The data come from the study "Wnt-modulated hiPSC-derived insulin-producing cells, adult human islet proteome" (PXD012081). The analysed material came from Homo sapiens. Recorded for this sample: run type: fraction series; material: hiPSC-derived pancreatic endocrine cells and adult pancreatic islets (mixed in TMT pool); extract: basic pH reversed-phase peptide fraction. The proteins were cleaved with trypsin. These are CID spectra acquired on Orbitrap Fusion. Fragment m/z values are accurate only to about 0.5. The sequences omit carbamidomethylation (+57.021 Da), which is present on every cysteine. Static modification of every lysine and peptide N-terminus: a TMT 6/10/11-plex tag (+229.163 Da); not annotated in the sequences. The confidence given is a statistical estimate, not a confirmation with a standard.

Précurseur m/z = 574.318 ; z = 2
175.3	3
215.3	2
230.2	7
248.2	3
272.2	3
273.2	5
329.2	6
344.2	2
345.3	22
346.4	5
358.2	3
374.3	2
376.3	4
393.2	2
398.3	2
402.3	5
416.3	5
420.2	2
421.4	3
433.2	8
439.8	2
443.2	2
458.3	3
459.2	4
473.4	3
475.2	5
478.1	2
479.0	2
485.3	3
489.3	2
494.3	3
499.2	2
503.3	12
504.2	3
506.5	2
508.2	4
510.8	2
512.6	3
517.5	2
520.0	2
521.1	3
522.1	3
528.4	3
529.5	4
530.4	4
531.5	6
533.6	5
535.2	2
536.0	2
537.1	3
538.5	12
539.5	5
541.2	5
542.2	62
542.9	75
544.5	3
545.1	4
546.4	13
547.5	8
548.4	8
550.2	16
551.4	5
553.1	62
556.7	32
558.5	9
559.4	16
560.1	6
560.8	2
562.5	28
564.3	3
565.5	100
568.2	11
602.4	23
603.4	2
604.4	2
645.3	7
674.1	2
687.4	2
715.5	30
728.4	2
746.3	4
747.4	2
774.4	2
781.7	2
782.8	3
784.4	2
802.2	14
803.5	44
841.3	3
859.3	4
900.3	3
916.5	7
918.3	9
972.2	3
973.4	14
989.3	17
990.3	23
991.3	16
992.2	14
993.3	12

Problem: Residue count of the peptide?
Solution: 10 residues in total.

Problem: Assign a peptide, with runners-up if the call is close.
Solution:
1) DGTVLSGGGR, probability 0.99

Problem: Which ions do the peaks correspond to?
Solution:
175.3: y1
272.2: y3-NH3
329.2: y4-NH3
345.3: b1
374.3: a2
402.3: b2
416.3: y5-NH3
433.2: y5
485.3: b3-H2O
503.3: b3
504.2: b3 isotope
546.4: y6
565.5: precursor-H2O²⁺
602.4: b4
603.4: b4 isotope
715.5: b5
728.4: y8-H2O
784.4: b6-H2O
803.5: y9
916.5: b8

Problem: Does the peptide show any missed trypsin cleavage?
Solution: The peptide contains none.

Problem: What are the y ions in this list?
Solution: y1, y5, y6 and y9.

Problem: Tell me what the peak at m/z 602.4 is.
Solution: The annotation at m/z 602.4 is b4, which stands for the first 4 residues (DGTV), charge 1+.

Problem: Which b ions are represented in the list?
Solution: b1, b2, b3, b4, b5 and b8.